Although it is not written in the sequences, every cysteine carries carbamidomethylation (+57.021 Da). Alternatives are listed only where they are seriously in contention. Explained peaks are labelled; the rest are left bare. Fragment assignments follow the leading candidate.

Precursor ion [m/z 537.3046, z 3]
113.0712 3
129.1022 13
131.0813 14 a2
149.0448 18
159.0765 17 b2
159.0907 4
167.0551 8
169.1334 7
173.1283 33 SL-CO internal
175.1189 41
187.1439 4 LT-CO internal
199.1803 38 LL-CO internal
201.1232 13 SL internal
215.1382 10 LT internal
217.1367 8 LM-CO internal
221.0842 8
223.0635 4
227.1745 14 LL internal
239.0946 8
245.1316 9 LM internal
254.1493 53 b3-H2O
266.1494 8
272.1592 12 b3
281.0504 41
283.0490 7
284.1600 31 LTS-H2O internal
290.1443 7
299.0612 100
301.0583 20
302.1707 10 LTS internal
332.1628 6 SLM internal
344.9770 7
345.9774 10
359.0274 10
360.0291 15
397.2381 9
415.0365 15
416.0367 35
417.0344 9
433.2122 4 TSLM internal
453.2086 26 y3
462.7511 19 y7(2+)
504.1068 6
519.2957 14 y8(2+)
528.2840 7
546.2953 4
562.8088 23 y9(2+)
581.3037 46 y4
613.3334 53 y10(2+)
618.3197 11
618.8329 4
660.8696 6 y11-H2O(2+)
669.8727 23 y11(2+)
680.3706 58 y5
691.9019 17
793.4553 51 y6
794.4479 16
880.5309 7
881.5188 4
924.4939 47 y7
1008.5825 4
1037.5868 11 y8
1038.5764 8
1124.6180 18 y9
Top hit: ASLLTSLMLVKRDY
Estimated confidence: almost certain
Elemental formula: C72H124N18O21S
Theoretical neutral mass: 1608.8909 Da
Error: +0.7 ppm
Protein's organism: Homo sapiens
Stretches of unproven order: A1-S2, R12-Y14

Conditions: Organism: Homo sapiens. Fragmentation type: HCD.